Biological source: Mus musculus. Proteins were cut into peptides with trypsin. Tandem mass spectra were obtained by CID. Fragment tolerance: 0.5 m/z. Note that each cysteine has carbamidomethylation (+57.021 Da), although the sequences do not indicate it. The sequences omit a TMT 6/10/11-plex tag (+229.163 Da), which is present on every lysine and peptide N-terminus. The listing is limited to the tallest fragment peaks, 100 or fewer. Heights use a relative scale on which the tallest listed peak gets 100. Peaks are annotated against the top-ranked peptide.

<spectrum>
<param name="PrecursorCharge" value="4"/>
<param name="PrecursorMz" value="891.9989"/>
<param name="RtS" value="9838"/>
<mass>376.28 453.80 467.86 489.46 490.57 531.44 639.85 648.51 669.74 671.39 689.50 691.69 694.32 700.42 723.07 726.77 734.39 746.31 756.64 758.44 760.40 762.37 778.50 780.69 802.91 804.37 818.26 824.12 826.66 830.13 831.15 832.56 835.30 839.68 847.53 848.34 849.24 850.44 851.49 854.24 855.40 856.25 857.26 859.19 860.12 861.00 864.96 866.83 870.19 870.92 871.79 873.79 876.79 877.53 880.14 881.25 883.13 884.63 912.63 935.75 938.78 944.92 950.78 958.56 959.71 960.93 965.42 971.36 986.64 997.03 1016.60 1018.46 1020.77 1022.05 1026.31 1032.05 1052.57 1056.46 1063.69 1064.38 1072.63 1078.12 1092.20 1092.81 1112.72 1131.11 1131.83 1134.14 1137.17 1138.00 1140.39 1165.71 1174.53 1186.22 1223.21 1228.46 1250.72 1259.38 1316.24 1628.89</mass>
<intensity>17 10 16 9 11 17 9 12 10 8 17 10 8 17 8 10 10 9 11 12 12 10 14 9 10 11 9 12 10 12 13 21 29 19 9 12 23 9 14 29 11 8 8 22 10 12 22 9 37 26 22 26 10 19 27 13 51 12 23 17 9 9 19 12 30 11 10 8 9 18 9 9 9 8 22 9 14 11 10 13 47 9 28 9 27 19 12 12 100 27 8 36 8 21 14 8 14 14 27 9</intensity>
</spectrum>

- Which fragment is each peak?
  376.28 → y1 +K
489.46 → y2 +L
689.50 → y4 +AE
760.40 → y5 +A
1018.46 → y14 2+
1092.20 → y15 2+ +F
1186.22 → y17 2+ +TS
1316.24 → y19 2+ +PY
467.86 → b4 2+
648.51 → b7 2+ +PYT
830.13 → b10 2+ +SFE
959.71 → b19 3+
671.39 → y4-H2O

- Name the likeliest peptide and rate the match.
  FSLKPYTSFEELTGEKEMAAELK
Match confidence: very strong

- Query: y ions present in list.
  y1, y2, y4, y5, y14, y15, y17 and y19.

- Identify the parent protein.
  Prostaglandin G/H synthase 2 (Ptgs2, Q05769), residues 456 to 478.